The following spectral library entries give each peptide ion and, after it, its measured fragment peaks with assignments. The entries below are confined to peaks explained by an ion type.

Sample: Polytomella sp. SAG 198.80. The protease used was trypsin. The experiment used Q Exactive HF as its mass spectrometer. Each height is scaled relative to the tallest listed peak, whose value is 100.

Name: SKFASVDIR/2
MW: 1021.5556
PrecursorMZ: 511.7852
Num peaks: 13
120.08 1 Imm-F
175.12 4 y1
216.13 5 b2
271.18 1 y2-NH3
288.20 26 y2
345.19 3 b3-H2O
363.20 4 b3
373.17 2 int. ASVD
434.24 1 b4
589.33 13 y5
660.37 41 y6
789.43 4 y7-H2O
807.43 100 y7
Confidence: confident

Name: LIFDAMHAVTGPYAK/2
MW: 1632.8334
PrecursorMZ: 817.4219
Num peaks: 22
199.18 21 a2
227.17 10 b2
447.22 13 int. IFDA
472.25 14 y9++
478.26 15 y4
535.28 26 y5
636.33 56 y6
704.33 31 y13++
735.40 40 y7
800.41 28 a7
806.43 62 y8
828.39 23 b7
881.43 9 b8-H2O
899.44 41 b8
943.49 100 y9
998.50 15 b9
1074.53 50 y10
1138.55 13 b11-H2O
1145.56 41 y11
1156.56 47 b11
1260.59 55 y12
1407.66 80 y13
Confidence: confident

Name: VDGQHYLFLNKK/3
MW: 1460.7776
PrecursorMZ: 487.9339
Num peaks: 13
110.07 16 Imm-H
129.10 32 y1-H2O
275.21 19 y2
389.25 22 y3
438.17 27 int. DGQH
502.33 18 y4
531.81 49 y8++
624.36 24 y10++
649.40 39 y5
681.86 53 y11++
762.49 80 y6
925.55 100 y7
1062.61 77 y8
Confidence: confident